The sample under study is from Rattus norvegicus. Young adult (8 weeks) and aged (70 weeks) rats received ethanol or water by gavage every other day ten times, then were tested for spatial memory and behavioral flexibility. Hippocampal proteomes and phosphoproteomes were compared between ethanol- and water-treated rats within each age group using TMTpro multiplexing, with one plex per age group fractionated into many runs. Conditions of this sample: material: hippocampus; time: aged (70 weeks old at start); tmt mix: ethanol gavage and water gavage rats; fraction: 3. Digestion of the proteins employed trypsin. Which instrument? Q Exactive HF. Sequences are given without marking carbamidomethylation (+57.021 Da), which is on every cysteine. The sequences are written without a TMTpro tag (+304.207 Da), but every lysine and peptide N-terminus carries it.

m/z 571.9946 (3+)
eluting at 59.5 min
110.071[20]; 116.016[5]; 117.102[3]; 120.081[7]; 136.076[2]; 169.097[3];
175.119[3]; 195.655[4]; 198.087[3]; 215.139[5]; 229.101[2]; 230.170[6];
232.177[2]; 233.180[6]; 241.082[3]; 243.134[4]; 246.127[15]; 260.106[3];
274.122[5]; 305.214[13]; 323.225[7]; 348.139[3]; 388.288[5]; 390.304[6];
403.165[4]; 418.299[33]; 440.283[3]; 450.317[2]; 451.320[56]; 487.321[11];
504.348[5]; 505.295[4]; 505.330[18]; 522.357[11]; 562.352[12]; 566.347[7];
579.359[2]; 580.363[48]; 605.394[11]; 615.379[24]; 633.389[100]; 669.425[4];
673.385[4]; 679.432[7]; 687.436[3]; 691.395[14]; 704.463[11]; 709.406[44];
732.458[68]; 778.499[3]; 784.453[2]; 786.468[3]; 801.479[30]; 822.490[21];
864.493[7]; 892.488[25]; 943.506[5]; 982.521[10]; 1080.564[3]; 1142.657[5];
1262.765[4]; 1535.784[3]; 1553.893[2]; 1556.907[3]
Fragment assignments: {"451.32": "y1 +K", "580.36": "y2 +E", "709.41": "y3 +E", "822.49": "y4 +L", "982.52": "y5 +C", "418.30": "b1 +I", "505.33": "b2 +S", "633.39": "b3 +Q", "732.46": "b4 +V", "892.49": "b5 +C", "562.35": "y2-H2O", "691.40": "y3-H2O", "487.32": "b2-H2O", "615.38": "b3-H2O", "390.30": "a1", "605.39": "a3", "704.46": "a4", "864.49": "a5", "215.14": "LE-CO internal", "243.13": "LE internal", "246.13": "CL-CO internal", "260.11": "VC internal", "274.12": "CL internal", "403.17": "CLE internal", "305.21": "whole tag"}
Matches: {"ISQVCLEEK": "very strong"}
Mods: only the fixed ones
Calculated monoisotopic mass: 1712.9628 Da
Error: -0.5 ppm
Bond coverage: 8 of 8
Protein: Furry-like protein (Fry, C0IXW5)
Organism: Rattus norvegicus
Measured neutral mass: 1712.962 Da